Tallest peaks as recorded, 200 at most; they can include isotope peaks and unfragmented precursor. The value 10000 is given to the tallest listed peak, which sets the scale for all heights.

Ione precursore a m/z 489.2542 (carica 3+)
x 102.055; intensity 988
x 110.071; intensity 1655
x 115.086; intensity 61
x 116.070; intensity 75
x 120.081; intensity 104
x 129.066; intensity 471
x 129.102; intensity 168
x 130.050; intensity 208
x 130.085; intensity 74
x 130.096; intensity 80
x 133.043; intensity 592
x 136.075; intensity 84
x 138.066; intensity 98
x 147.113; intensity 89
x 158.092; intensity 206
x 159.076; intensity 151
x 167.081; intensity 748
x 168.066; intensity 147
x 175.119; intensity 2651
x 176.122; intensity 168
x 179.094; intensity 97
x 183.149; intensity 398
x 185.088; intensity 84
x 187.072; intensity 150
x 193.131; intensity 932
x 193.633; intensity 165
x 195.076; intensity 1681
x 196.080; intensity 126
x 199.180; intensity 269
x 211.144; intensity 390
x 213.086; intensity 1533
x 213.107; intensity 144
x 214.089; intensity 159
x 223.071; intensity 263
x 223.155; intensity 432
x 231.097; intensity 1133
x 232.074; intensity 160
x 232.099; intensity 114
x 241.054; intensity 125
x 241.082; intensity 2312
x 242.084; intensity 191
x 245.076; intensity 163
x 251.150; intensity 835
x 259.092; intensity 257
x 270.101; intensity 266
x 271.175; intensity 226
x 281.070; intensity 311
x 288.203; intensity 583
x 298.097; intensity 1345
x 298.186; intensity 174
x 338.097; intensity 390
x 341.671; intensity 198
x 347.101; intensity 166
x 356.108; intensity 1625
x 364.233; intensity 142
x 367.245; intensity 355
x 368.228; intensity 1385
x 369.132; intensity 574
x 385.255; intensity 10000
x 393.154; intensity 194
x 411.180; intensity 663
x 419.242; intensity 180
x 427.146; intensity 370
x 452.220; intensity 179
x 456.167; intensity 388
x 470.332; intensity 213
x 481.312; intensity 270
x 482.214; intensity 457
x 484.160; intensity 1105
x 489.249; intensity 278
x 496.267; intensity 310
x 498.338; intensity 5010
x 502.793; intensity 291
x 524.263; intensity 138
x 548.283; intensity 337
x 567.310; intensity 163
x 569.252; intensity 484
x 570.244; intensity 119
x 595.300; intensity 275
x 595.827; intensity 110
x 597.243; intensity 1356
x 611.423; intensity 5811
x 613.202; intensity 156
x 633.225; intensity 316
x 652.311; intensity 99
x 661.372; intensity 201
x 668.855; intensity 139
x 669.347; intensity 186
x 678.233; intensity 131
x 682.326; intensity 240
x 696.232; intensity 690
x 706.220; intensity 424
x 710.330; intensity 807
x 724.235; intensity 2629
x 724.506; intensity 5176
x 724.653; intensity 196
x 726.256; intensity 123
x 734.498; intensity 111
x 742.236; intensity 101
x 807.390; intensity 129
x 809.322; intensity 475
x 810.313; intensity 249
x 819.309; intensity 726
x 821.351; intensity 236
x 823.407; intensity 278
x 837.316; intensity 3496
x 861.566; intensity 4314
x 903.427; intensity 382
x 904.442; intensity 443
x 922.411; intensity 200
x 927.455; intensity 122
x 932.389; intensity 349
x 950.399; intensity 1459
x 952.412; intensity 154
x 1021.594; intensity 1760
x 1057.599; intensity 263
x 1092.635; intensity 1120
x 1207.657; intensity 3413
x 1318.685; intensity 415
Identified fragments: 102.055 [a1], 110.071 [Imm-H], 133.043 [Imm-C(cam)], 158.092 [y1-NH3], 159.076 [int(DA-CO)], 175.119 [y1], 176.122 [y1 iso1], 183.149 [int(IP-CO)], 187.072 [int(DA)], 193.131 [y3 2+], 193.633 [y3 2+ iso1], 211.144 [int(IP)], 223.155 [int(HL-CO)], 231.097 [a2], 232.074 [int(AC[Carbamidomethyl])], 232.099 [a2 iso1], 241.082 [b2-H2O], 242.084 [b2-H2O iso1], 245.076 [int(ED)], 251.150 [int(HL)], 259.092 [b2], 270.101 [int(C[Carbamidomethyl]H-CO)], 271.175 [y2-NH3], 288.203 [y2], 298.097 [int(C[Carbamidomethyl]H)], 347.101 [int(DAC[Carbamidomethyl])], 356.108 [b3-H2O], 364.233 [int(HLI)], 367.245 [y3-H2O], 368.228 [y3-NH3], 369.132 [int(AC[Carbamidomethyl]H)], 385.255 [y3], 411.180 [int(C[Carbamidomethyl]HL)], 427.146 [b4-H2O], 481.312 [y4-NH3], 482.214 [int(AC[Carbamidomethyl]HL)], 484.160 [int(DAC[Carbamidomethyl]H)], 489.249 [p 3+], 498.338 [y4], 502.793 [y8-NH3 2+], 524.263 [int(C[Carbamidomethyl]HLI)], 611.423 [y5], 668.855 [y11 2+], 724.235 [b6-H2O], 724.506 [y6], 837.316 [b7-H2O], 861.566 [y7], 950.399 [b8-H2O], 1021.594 [y8], 1092.635 [y9], 1207.657 [y10], 1318.685 [y11-H2O]
What it could be: {"EEDAC[Carbamidomethyl]HLIIPLR": "high, 99%"}
Chemical formula: C63H104N18O20S; Calculated mass: 1464.7395 Da; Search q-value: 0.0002; Precursor neutral mass: 1464.741 Da

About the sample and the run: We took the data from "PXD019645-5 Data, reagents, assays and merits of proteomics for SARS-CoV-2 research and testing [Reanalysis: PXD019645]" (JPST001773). Protease used: trypsin. Run on Orbitrap Fusion Lumos.